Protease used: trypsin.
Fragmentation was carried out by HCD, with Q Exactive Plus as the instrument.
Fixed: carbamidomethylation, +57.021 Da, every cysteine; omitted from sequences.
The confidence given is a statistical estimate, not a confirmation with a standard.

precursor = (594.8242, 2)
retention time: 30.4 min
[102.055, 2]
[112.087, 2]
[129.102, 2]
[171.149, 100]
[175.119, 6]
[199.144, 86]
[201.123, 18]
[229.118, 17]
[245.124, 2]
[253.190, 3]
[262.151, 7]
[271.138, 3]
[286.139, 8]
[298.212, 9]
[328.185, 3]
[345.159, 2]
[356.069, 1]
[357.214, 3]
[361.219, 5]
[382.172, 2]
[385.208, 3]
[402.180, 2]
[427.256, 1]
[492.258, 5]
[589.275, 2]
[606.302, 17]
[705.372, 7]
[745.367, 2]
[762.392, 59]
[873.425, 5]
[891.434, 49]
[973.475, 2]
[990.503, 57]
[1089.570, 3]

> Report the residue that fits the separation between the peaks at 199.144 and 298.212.
That is a gap of 99.068, so it matches valine (V) (residue mass 99.068).

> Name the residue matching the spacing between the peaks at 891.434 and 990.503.
The two peaks differ by 99.069; this matches valine (V), residue mass 99.068.

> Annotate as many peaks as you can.
102.055: E immonium
112.087: R-NH3 immonium
171.149: a2
175.119: y1
199.144: b2
201.123: int. VE-CO
229.118: int. VE
245.124: y2-NH3
262.151: y2
271.138: int. GVN
286.139: int. VEG
298.212: b3
328.185: int. VVE
345.159: int. VNM
361.219: y3
385.208: int. VVEG
402.180: int. GVNM
427.256: b4
492.258: y4
589.275: y5-NH3
606.302: y5
705.372: y6
745.367: y7-NH3
762.392: y7
873.425: y8-H2O
891.434: y8
973.475: y9-NH3
990.503: y9
1089.570: y10

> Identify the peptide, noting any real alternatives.
* VVVEGVNMVSR, 0.99